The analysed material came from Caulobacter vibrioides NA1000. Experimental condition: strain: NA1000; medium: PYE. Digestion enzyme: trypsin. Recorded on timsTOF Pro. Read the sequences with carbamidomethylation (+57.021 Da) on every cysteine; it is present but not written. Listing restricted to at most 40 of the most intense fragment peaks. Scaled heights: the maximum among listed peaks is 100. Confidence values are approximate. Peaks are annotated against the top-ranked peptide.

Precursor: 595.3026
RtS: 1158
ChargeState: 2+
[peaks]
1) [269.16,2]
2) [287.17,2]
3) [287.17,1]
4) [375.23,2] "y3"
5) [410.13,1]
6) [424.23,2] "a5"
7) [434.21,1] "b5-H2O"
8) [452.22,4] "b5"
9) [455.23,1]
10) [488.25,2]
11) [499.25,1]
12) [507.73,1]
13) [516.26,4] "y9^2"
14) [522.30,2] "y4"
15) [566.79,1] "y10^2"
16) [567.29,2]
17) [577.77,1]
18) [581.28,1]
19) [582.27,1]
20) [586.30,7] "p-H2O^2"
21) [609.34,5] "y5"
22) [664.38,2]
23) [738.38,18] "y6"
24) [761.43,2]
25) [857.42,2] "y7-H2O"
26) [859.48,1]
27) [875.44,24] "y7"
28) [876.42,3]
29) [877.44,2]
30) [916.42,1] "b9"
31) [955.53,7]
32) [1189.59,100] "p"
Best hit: GTGVHESFTVR 0.99
Modifications: none
Formula: C51H80N16O17
Monoisotopic mass: 1188.5887 Da
Error: +1.6 ppm
Explained intensity: 82%
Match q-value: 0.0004
Protein match: Large ribosomal subunit protein bL19 (rplS, P58167)
Residues: 58-68
Protein's organism: Caulobacter vibrioides
Neutral mass: 1188.591 Da
Peptide ends: one end was not made by the enzyme
Residues the ladder does not order: G3-V4, V10-R11